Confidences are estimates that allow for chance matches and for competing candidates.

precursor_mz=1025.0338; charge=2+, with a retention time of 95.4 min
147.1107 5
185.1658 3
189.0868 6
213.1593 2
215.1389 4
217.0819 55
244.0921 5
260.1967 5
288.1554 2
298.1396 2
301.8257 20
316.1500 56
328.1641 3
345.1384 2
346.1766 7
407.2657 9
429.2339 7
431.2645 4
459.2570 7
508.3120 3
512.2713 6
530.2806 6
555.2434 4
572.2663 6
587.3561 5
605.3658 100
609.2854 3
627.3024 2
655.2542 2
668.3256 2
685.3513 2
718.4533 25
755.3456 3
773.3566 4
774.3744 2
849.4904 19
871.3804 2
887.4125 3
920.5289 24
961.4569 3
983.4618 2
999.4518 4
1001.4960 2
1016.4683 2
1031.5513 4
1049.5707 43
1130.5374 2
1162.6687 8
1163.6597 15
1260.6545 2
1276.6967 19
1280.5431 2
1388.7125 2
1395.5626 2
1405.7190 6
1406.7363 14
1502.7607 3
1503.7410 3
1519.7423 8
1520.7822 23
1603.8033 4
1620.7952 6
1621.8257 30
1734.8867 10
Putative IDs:
1. SEVLTNENIEAMLPTFLK, probability 99%
PTMs: none
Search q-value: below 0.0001
Measured neutral mass: 2048.053 Da
Fragment matches: 147.1107 [y1] | 185.1658 [VL-CO internal] | 189.0868 [a2] | 213.1593 [VL internal] | 215.1389 [LT internal] | 217.0819 [b2] | 244.0921 [NE internal] | 260.1967 [y2] | 288.1554 [a3] | 298.1396 [b3-H2O] | 316.1500 [b3] | 328.1641 [PTF-H2O internal] | 345.1384 [TNE internal] | 346.1766 [PTF internal] | 407.2657 [y3] | 429.2339 [b4] | 459.2570 [LPTF internal] | 508.3120 [y4] | 512.2713 [b5-H2O] | 530.2806 [b5] | 587.3561 [y5-H2O] | 605.3658 [y5] | 627.3024 [b6-NH3] | 718.4533 [y6] | 849.4904 [y7] | 887.4125 [b8] | 920.5289 [y8] | 983.4618 [b9-NH3] | 1031.5513 [y9-H2O] | 1049.5707 [y9] | 1276.6967 [y11] | 1388.7125 [y12-NH3] | 1502.7607 [y13-NH3] | 1603.8033 [y14-NH3]

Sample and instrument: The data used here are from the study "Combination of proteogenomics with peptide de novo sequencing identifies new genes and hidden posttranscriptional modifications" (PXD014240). Taxon: Sordaria macrospora. Proteins were digested with trypsin.